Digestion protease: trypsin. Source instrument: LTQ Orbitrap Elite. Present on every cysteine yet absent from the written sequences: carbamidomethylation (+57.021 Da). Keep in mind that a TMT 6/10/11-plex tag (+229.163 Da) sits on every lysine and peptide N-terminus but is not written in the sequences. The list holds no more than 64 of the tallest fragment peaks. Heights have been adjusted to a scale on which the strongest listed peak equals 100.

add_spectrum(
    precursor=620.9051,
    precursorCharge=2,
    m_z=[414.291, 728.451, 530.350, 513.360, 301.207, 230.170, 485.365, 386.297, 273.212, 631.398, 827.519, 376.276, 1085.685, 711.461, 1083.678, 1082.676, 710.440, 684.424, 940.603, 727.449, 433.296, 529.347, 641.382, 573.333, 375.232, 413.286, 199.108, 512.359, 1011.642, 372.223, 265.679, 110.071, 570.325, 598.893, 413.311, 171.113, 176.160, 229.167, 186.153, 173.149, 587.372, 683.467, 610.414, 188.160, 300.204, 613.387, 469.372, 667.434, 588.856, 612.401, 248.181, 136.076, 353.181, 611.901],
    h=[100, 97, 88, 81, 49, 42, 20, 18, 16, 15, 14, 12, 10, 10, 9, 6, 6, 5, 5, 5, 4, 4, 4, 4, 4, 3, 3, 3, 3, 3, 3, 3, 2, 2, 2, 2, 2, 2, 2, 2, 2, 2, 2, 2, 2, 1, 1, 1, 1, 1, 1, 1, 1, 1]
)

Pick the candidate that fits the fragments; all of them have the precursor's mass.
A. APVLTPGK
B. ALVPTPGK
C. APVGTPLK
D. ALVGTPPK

B. Counting the matched b and y ions gives 8 for A, 12 for B, 3 for C and 7 for D.

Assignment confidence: confident
Peaks accounted for: 414.291 b2; 728.451 y5; 530.350 y3; 513.360 b3; 301.207 b1; 230.170 tag ion; 485.365 a3; 386.297 a2; 273.212 a1; 631.398 y4; 827.519 y6; 376.276 y1; 711.461 b5; 710.440 y5-H2O; 940.603 y7; 433.296 y2; 199.108 int(PT); 171.113 int(PT-CO); 683.467 a5; 610.414 b4; 613.387 y4-H2O; 612.401 precursor-H2O^2+i; 353.181 int(PTPG); 611.901 precursor-H2O^2